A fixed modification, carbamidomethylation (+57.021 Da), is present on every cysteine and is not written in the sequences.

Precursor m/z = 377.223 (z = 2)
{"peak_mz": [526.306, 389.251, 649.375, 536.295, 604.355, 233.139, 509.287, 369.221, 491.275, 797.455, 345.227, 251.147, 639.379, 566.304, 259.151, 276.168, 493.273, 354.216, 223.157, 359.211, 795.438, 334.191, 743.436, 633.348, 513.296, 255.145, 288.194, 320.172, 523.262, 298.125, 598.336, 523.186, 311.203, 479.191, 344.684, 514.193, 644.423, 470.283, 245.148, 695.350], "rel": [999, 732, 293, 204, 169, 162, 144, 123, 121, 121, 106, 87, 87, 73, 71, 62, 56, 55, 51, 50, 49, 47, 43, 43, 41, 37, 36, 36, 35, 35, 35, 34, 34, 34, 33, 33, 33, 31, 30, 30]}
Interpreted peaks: y3 389.251; y4 526.306; y4-17 509.287; y4-17^2 255.145
Best hit: GGIHKNK, probability 0.65

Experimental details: Organism of origin: Flavobacterium johnsoniae. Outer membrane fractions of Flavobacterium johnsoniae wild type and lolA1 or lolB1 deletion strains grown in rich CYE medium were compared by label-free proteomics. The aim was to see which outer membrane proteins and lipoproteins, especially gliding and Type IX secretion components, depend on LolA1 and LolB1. Digested with trypsin. MS instrument: timsTOF Pro.